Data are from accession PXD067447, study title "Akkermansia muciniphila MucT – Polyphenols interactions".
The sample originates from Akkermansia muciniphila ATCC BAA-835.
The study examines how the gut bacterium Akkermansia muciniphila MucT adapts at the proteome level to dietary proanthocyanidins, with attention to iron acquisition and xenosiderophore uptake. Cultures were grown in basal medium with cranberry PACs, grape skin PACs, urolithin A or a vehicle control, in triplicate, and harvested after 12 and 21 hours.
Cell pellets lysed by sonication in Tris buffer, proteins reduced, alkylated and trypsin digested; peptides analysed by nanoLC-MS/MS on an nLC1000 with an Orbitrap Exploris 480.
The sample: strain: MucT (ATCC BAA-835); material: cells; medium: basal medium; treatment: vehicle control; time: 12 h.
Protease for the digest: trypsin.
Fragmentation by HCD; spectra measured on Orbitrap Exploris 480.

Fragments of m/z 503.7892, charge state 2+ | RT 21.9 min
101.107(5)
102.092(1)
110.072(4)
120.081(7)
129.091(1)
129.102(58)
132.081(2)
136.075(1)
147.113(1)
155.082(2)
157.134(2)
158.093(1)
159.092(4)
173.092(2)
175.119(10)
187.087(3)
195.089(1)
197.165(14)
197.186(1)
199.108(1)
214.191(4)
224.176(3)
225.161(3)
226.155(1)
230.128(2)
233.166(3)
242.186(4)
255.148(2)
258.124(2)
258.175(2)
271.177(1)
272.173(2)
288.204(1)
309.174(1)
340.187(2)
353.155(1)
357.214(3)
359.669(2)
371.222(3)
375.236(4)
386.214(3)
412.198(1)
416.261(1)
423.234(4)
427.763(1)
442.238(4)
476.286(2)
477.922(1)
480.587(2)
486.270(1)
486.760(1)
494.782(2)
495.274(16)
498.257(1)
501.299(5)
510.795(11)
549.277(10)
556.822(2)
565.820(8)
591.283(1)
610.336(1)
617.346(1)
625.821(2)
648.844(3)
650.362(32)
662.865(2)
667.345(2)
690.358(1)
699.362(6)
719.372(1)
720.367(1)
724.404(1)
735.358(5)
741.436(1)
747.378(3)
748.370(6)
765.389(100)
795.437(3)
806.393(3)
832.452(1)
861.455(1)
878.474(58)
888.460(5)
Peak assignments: y1+ = 175.119; y2+ = 288.204; y3+ = 416.261; y5+ = 650.362; y6+ = 765.389; y7+ = 878.474; b2+ = 242.186; b3+ = 357.214; b6+ = 719.372; b7+ = 832.452; y1-NH3+ = 158.093; y2-NH3+ = 271.177; y6-H2O+ = 747.378; b2-H2O+ = 224.176; b2-NH3+ = 225.161; b3-NH3+ = 340.187; b4-H2O+ = 486.270; a1+ = 101.107; a2+ = 214.191; prec-H2O++ = 494.782; prec-NH3++ = 495.274; imm(F) = 120.081
Possible identities:
  KIDFSQIR [confident]
PTMs: none; Calculated mass: 1005.5607 Da; Share of listed intensity explained: 53%; Precursor neutral mass: 1005.564 Da; Stretches of unproven order: F4-S5